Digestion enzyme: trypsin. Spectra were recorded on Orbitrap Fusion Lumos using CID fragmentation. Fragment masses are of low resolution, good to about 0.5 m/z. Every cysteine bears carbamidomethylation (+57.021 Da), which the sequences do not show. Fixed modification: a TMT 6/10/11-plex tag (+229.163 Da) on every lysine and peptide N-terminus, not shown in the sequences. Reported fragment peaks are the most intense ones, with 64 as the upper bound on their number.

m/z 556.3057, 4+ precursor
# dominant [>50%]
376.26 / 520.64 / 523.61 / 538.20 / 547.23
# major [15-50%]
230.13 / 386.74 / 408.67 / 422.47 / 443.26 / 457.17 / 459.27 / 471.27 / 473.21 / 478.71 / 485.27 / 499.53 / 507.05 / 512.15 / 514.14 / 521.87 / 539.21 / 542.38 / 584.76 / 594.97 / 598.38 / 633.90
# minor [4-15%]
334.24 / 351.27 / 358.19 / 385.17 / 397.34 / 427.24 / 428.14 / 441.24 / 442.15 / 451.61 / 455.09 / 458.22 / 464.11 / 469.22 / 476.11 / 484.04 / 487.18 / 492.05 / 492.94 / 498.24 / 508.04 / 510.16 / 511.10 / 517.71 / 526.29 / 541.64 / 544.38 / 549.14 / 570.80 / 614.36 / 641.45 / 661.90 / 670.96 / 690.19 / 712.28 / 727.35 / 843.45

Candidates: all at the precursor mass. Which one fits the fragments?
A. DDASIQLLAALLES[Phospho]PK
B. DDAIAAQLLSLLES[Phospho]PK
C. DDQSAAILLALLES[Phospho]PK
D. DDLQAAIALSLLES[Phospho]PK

Select D (DDLQAAIALSLLES[Phospho]PK).

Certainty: confident, 99%
Annotation: 358.19 [y1-H2O]; 376.26 [y1]; 473.21 [y2]; 514.14 [b8 2+]; 542.38 [y3-H3PO4]; 570.80 [b9 2+]; 598.38 [y8 2+]; 614.36 [b10 2+]; 633.90 [y9 2+]; 670.96 [b11 2+]; 727.35 [b12 2+]; 843.45 [b6]